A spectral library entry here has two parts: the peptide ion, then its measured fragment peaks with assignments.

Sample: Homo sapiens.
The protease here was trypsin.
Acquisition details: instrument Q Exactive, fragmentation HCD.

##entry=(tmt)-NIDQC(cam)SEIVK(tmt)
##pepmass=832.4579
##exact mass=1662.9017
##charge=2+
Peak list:
124.939;1.9
138.055;6.4
145.092;2.4
145.945;1.7
149.484;1.8
158.646;2.0
173.150;2.7
175.156;3.0
176.160;3.7
186.153;3.8
188.159;6.7
203.821;2.4
205.758;2.3
230.170;100.0 [whole tag]
247.196;2.8
248.181;15.0
259.631;2.5
273.212;4.0
316.218;17.3 [a1+]
344.213;74.6 [b1+]
351.732;2.7
357.773;2.7
376.275;76.6 [y1+]
429.301;22.1 [a2+]
431.858;3.3
433.448;3.2
457.297;24.4 [b2+]
474.324;4.0
475.343;46.3 [y2+]
506.830;3.3
555.302;3.5 [b3-NH3+]
572.323;98.2 [b3+]
588.427;27.1 [y3+]
672.392;5.4
700.381;18.4 [b4+]
717.471;10.3 [y4+]
804.504;27.2 [y5+]
816.003;3.5
823.455;5.9 [prec-H2O++]
823.946;24.9 [prec-NH3++]
860.414;11.8 [b5+]
890.618;3.7
919.459;4.2
947.443;12.4 [b6+]
964.539;13.1 [y6+]
1048.492;5.6 [a7+]
1075.561;10.2 [y7-NH3+]
1076.482;61.6 [b7+]
1092.591;27.9 [y7+]
1189.569;29.4 [b8+]
1207.621;16.7 [y8+]
1288.641;26.0 [b9+]
1306.652;5.6
1321.702;5.0
1434.760;5.3
1505.792;18.5
1506.781;34.9
1509.791;37.8
1710.146;4.3
Estimated probability: 99%

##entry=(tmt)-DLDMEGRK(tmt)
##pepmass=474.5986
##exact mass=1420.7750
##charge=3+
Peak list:
120.081;6.2
136.076;8.4
158.092;3.2
173.150;2.6
175.119;12.3
176.160;6.4
186.153;6.5
188.160;9.1
201.123;2.1
218.647;7.6
229.166;2.8
230.170;100.0 [whole tag]
232.141;3.0
232.645;5.2
247.197;2.0
248.181;41.3
273.213;3.1
287.191;5.3
295.203;19.2 [y3++]
313.244;2.5
315.259;2.9
317.202;3.0 [a1+]
337.190;2.3
339.200;5.4
343.254;2.4
345.198;11.0 [b1+]
365.239;5.6
373.240;6.6
376.276;34.3 [y1+]
386.259;3.2
401.234;34.7
416.272;2.3
425.245;24.1 [y5++]
436.287;3.2
442.282;14.1
458.282;3.1 [b2+]
460.270;2.2
463.307;3.2
464.281;8.9
486.325;18.2
486.358;2.4
501.326;2.1
512.301;2.3
514.319;37.5
520.328;2.1
530.351;6.0
532.765;24.4
539.301;10.5 [y7++]
541.310;2.0
572.372;8.8 [y3-NH3+]
573.307;32.6 [b3+]
625.324;2.5
633.330;2.7
634.336;8.2
688.421;2.3
701.413;7.9 [y4-NH3+]
704.348;7.3 [b4+]
704.415;2.2
732.407;6.8
833.392;2.4 [b5+]
910.415;2.1
1113.549;3.0
1379.346;2.0
1465.314;2.0
Estimated probability: 98%

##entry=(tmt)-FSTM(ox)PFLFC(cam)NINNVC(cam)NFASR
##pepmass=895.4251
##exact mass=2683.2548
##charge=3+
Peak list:
120.081;19.8 [imm(F)]
133.043;6.0 [imm(C(cam))]
165.102;5.7
175.119;11.4 [y1+]
217.134;48.5 [internal PF-CO]
228.134;3.6 [internal NI]
229.093;5.1 [internal NN]
230.059;4.6
230.170;8.7 [whole tag]
233.165;3.5
245.128;9.4 [internal PF]
258.054;3.6
262.151;9.7 [y2+]
275.081;17.8 [internal C(cam)N]
308.107;6.9 [internal FC(cam)]
328.162;4.6 [internal NNV]
333.188;11.0 [y3+]
347.675;26.9
349.243;7.0 [a1+]
356.680;7.2
358.212;4.9 [internal PFL]
377.239;6.3 [b1+]
405.207;5.0
422.149;10.8 [internal FC(cam)N]
432.744;8.4
464.271;9.9 [b2+]
464.744;16.0
478.741;7.7
480.256;8.7 [y4+]
521.293;5.9
535.239;3.5
535.278;4.2
537.323;4.7 [a3+]
547.308;19.0 [b3-H2O+]
565.318;27.3 [b3+]
594.300;10.4 [y5+]
620.362;7.6
630.345;3.9
648.356;22.6 [b4-CH4SO+]
694.345;6.9 [b4-H2O+]
711.352;5.8
712.354;100.0 [b4+]
737.304;4.3 [y6-NH3+]
754.330;29.1 [y6+]
853.398;14.2 [y7+]
864.482;9.8
892.478;15.3 [b6-CH4SO+]
928.478;7.4 [a6+]
956.474;21.5 [b6+]
967.441;16.0 [y8+]
977.563;5.4
1005.561;13.7 [b7-CH4SO+]
1041.568;5.1 [a7+]
1064.458;8.7 [y9-NH3+]
1069.558;17.1 [b7+]
1081.484;34.0 [y9+]
1092.448;4.9
1152.626;6.5 [b8-CH4SO+]
1194.570;9.0 [y10+]
1216.625;5.6 [b8+]
1308.611;10.8 [y11+]
1451.613;5.0 [y12-NH3+]
1468.641;12.2 [y12+]
1615.710;8.3 [y13+]
Estimated probability: 99%

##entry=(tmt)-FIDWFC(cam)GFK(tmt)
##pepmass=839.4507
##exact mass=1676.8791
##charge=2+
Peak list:
120.081;17.0 [imm(F)]
136.076;14.6
159.092;8.1 [imm(W)]
169.133;11.4
175.119;4.8
175.156;3.7
188.160;8.1
197.128;12.4
201.123;3.3 [internal ID-CO]
229.119;3.1 [internal ID]
229.166;3.3
230.170;100.0 [whole tag]
248.180;11.9
263.191;4.3
302.113;2.7 [internal DW]
326.171;3.9
344.258;3.5
348.711;4.4
349.244;20.1 [a1+]
375.273;3.0
376.275;40.7 [y1+]
377.238;40.5 [b1+]
408.248;8.5
421.242;3.9
421.743;10.8
462.327;3.5 [a2+]
470.269;11.3
470.771;30.0
473.328;3.2
481.317;4.0
487.306;3.7
490.254;3.0
490.323;14.9 [b2+]
515.304;2.8
519.803;3.7
520.807;4.1
523.344;7.2 [y2+]
533.365;2.9
580.366;14.9 [y3+]
605.350;65.5 [b3+]
618.403;4.4
651.402;3.1
694.405;2.8
695.413;4.7
696.411;8.2
717.470;3.5
729.409;4.6
740.396;22.6 [y4+]
763.435;4.2 [a4+]
791.426;12.6 [b4+]
829.433;17.6
841.478;3.0
842.479;10.0
843.482;12.7
887.465;14.5 [y5+]
938.495;4.8 [b5+]
942.519;11.5
1040.608;8.1
1073.544;17.6 [y6+]
1188.567;9.0 [y7+]
1301.655;3.3 [y8+]
1468.049;2.8
1520.763;4.7
1521.762;19.2
Estimated probability: 99%